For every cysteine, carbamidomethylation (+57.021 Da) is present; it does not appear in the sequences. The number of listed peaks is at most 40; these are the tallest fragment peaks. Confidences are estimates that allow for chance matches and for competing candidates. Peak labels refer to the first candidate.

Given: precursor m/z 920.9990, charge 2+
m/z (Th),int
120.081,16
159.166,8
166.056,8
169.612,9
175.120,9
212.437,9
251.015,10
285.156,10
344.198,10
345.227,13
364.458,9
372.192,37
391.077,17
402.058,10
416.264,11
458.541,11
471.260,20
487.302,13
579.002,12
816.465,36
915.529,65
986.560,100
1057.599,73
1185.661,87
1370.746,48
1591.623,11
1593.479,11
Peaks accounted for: y_1 = 175.120; y_3 = 345.227; y_4 = 416.264; y_5 = 487.302; y_8 = 816.465; y_9 = 915.529; y_10 = 986.560; y_11 = 1057.599; y_12 = 1185.661; y_14 = 1370.746; b_3 = 372.192; b_4 = 471.260; a_3 = 344.198; VGQ internal = 285.156; imm(F) = 120.081
Sequence: [Gln->pyro-Glu]-QFIVGQQAAVETVAAAVR (0.99)
Modified residues: cyclisation to pyroglutamate on the N-terminus
Formula: C82H133N23O25
Bonds covered: 11 of 17
Protein match: Caseinolytic peptidase B protein homolog isoform X1 (LOC118263359, A0A2H1WSK3)
Protein positions: 271-288
Protein's organism: Spodoptera frugiperda
Stretches of unproven order: Q1-I3, G5-Q6, E11-V13, A16-V17

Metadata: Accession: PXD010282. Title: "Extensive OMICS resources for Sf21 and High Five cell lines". The study's record names Spodoptera frugiperda and Trichoplusia ni. Sample conditions: strain: High Five; material: cells; extract: tryptic peptides, high pH reversed-phase prefractionated; method: MaxQuant Andromeda peak list, HCD FTMS. The sample was digested using trypsin. Note that fragments of known charge are reported as if singly charged.